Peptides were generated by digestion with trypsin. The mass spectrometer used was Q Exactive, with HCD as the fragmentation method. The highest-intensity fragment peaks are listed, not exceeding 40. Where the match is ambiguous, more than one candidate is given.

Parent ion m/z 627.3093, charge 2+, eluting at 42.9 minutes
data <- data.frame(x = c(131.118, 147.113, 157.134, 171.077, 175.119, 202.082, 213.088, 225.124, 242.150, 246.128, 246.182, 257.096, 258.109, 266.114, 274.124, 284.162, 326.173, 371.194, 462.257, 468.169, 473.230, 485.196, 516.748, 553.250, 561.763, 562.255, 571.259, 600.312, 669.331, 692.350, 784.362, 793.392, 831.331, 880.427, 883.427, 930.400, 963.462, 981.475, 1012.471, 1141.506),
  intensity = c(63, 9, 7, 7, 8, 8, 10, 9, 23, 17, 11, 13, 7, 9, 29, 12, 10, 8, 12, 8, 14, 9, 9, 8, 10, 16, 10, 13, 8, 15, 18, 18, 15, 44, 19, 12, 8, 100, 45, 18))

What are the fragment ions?
y1 175.12, y5 669.33, y6 784.36, y7 883.43, y8 1012.47, b2 242.15, b3 371.19, y9-H2O++ 561.76, y9-NH3++ 562.26, b2-NH3 225.12

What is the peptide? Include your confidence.
LQEVDEEHVR, almost certain, 99%
Looks chimeric with: LC[Carbamidomethyl]TSTTESEVK/2 at m/z 627.80, with y1 147.11, y2 246.18, b2 274.12, y4 462.26, y6 692.35, y7 793.39, y8 880.43, y9 981.48, y10 1141.51